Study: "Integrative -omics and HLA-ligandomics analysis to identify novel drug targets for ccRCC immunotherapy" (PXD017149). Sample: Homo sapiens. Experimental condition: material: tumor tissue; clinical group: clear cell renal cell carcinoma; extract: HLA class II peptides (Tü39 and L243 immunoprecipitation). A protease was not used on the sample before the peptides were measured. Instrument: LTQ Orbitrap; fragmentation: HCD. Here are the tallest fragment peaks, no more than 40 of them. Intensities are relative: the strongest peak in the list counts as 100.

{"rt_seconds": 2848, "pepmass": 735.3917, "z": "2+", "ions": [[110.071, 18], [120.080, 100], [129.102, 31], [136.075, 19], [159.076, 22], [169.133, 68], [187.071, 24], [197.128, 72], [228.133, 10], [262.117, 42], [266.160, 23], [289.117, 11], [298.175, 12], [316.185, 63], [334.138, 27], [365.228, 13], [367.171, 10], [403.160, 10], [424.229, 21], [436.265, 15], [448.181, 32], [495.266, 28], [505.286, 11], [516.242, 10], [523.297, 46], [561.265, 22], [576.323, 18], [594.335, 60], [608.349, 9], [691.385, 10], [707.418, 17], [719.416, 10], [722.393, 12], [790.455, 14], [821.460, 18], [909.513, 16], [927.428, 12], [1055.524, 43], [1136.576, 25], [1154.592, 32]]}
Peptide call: DAFNLASAHKVPVT
Probability correct: 0.99
Mods: none
Formula: C66H104N18O20
Calculated monoisotopic mass: 1468.7674 Da
Matched intensity: 68%
Bonds covered: 7 of 13
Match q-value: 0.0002
Protein: Aminopeptidase N (ANPEP, P15144)
Residues: 664-677
Species: Homo sapiens
Observed mass: 1468.769 Da
Annotated peaks:
immonium H	110.071
immonium F	120.080
a2	159.076
internal-VP-CO	169.133
b2	187.071
internal-VP	197.128
internal-NL	228.133
internal-FN	262.117
internal-HK	266.160
y3-H2O	298.175
y3	316.185
b3	334.138
internal-HKV	365.228
internal-ASAH	367.171
internal-SAHK	424.229
internal-AHKV	436.265
b4	448.181
b5	561.265
y9	909.513
b9	927.428
b10	1055.524
b11-H2O	1136.576
b11	1154.592